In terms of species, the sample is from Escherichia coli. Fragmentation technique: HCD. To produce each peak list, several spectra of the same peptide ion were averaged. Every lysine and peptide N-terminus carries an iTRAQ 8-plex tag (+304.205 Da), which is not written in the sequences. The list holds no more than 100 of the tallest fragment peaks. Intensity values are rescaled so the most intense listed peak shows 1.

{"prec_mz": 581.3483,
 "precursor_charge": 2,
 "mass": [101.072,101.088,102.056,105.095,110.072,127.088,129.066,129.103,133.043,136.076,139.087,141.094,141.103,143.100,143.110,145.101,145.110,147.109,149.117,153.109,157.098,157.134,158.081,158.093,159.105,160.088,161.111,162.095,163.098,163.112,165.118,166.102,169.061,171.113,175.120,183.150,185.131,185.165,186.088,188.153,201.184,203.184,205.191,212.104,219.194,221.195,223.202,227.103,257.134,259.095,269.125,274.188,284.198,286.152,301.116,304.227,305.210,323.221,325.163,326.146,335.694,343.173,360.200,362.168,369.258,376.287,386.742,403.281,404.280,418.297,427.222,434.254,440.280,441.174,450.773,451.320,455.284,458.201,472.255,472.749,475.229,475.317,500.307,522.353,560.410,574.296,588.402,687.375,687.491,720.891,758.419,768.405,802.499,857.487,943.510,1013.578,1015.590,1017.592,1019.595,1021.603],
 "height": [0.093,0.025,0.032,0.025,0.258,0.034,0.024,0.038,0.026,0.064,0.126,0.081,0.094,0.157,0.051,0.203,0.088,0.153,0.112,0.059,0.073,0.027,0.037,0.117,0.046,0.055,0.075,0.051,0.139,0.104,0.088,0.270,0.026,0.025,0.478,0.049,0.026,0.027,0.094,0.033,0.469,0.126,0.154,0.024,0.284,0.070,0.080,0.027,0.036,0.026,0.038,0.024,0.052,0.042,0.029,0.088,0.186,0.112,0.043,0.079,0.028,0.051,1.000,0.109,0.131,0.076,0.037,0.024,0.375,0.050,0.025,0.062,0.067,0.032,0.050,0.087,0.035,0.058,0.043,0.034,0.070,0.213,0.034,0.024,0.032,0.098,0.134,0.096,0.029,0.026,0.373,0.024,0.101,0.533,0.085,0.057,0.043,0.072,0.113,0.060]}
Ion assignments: 175.120 [y1], 360.200 [y3], 475.229 [y4], 574.296 [y5], 687.375 [y6], 758.419 [y7], 404.280 [b1], 475.317 [b2], 588.402 [b3], 802.499 [b5], 158.093 [y1-NH3], 286.152 [y2-NH3], 343.173 [y3-NH3], 458.201 [y4-NH3], 376.287 [a1], 560.410 [a3], 284.198 [int. ALV], 301.116 [int. DGQ], 101.072 [imm. Q], 305.210 [cleaved tag]
Best candidate: VALVDGQR [99%]
Matched intensity: 36% | Protein: Ribonuclease E (rne, P21513) | Residues the ladder does not order: G6-Q7